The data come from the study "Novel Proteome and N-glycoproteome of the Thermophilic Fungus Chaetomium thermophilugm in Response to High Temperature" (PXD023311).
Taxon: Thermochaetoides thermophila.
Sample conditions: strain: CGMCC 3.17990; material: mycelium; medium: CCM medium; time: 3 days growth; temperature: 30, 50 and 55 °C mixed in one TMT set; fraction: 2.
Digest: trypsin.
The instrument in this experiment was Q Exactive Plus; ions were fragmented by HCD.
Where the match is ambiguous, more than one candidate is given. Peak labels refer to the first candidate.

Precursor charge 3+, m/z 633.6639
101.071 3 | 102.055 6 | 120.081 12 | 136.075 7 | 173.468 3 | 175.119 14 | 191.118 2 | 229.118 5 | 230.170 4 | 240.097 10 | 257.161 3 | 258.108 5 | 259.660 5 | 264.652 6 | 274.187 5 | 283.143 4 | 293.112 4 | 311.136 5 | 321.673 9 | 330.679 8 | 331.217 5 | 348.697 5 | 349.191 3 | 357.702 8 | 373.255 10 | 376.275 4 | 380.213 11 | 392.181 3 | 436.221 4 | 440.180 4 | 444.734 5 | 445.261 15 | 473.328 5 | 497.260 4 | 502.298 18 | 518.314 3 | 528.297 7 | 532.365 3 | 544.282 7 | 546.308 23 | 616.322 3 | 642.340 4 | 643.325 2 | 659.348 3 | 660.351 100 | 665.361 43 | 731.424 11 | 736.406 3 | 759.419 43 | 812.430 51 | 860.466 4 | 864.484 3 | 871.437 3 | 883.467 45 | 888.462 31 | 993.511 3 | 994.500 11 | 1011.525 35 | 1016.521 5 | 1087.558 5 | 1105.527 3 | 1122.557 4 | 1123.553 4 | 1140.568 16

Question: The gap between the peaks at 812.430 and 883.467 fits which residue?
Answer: Gap: 71.037 | Match: alanine (A) | Residue mass: 71.037

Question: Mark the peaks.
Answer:
m/z 101.071: imm. Q
m/z 102.055: imm. E
m/z 120.081: imm. F
m/z 136.075: imm. Y
m/z 175.119: y1
m/z 229.118: internal VE
m/z 230.170: tag ion
m/z 240.097: internal EQ-H2O
m/z 257.161: y2-NH3
m/z 258.108: internal EQ
m/z 274.187: y2
m/z 293.112: internal YE
m/z 331.217: b1
m/z 373.255: y3
m/z 392.181: internal YEV
m/z 440.180: internal FYE
m/z 445.261: b2
m/z 497.260: y8-H2O++
m/z 502.298: y4
m/z 518.314: a3
m/z 528.297: b3-H2O
m/z 546.308: b3
m/z 642.340: b4-H2O
m/z 643.325: b4-NH3
m/z 660.351: b4
m/z 665.361: y5
m/z 731.424: a5
m/z 759.419: b5
m/z 812.430: y6
m/z 860.466: a6
m/z 871.437: b6-NH3
m/z 883.467: y7
m/z 888.462: b6
m/z 993.511: y8-H2O
m/z 994.500: y8-NH3
m/z 1011.525: y8
m/z 1016.521: b7
m/z 1087.558: b8
m/z 1122.557: y9-H2O
m/z 1123.553: y9-H2O iso1
m/z 1140.568: y9

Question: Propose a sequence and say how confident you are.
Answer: [+229.1629]-TNTNVEQAFYEVVR [99%]

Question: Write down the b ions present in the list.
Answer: b1, b2, b3, b4, b5, b6, b7 and b8.

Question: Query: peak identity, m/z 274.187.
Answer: m/z 274.187 is labelled y2, which refers to the last 2 residues (VR), charge 1+.

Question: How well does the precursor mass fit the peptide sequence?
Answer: Referenced to the computed m/z of 633.6652, the error is -2.0 ppm.

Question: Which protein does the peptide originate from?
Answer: Ras-like protein (CTHT_0039070, G0S3W0, Chaetomium thermophilum), residues 154 to 167.